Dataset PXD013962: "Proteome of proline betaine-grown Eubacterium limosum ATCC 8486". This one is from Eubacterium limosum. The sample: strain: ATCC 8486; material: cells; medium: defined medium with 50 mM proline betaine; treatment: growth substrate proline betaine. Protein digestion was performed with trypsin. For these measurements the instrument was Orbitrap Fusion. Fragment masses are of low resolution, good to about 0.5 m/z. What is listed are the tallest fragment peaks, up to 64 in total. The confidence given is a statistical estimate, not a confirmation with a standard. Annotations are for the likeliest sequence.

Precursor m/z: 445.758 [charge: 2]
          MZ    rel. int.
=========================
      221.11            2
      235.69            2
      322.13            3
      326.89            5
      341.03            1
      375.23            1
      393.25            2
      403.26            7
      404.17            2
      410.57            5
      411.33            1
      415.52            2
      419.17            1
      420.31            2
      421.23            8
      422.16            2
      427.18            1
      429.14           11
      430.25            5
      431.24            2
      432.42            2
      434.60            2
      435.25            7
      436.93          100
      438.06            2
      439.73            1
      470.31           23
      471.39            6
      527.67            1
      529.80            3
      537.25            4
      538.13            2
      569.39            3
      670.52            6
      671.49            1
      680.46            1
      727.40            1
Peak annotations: 470.31 y4; 569.39 y5; 670.52 y6; 221.11 b2; 322.13 b3; 421.23 b4; 403.26 b4-H2O; 393.25 a4; 436.93 precursor-H2O 2+; 404.17 b4-H2O 13C; 422.16 b4 13C; 471.39 y4 13C; 671.49 y6 13C
What it could be:
1. YGTVPVVR - 99%
Elemental formula: C41H67N11O11 | Matched intensity: 72% | Cleavages seen: 3 of 7 | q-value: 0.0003 | Precursor neutral mass: 889.501 Da | Residues the ladder does not order: Y1-G2, P5-R8